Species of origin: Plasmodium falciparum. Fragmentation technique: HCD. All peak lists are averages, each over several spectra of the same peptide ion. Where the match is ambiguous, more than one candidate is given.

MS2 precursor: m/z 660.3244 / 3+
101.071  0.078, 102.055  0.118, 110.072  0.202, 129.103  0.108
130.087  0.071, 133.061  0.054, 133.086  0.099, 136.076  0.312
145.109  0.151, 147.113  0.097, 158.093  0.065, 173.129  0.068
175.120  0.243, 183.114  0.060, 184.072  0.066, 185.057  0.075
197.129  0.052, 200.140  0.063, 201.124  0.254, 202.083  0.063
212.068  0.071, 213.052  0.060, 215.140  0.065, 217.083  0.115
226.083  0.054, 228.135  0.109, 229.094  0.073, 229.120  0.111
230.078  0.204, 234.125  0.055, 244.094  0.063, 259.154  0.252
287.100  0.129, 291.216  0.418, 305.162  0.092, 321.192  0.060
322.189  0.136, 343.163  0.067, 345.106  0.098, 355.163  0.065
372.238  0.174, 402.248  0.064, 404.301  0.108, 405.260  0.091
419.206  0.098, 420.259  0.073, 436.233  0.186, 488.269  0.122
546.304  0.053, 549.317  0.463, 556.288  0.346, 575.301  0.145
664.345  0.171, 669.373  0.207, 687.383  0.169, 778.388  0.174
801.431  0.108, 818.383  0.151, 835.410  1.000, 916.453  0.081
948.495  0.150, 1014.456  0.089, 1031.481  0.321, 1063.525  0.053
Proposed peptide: (itraq4)-NLDSLNDDIGNDLNFR, near certain
Modifications: an iTRAQ 4-plex tag on the N-terminus
Monoisotopic mass: 1977.9514 Da
Matched intensity: 66%
Cleavages seen: 13 of 15
Ions assigned:
y(1): 175.120
y(2): 322.189
y(3): 436.233
y(4): 549.317
y(5): 664.345
y(6): 778.388
y(7): 835.410
y(8): 948.495
y(9): 1063.525
b(1): 259.154
b(2): 372.238
b(5): 687.383
b(6): 801.431
b(7): 916.453
b(8): 1031.481
y(1)-NH3: 158.093
y(2)-NH3: 305.162
y(3)-NH3: 419.206
y(7)-NH3: 818.383
b(4)-H2O: 556.288
b(5)-H2O: 669.373
b(8)-NH3: 1014.456
internal SL-CO: 173.129
internal SL-H2O: 183.114
internal LN-CO: 200.140
internal SL: 201.124
internal ND-CO: 202.083
internal LN: 228.135
internal LD: 229.120
internal ND: 230.078
internal GND: 287.100
internal LND: 343.163
internal NDD: 345.106
tag ion: 145.109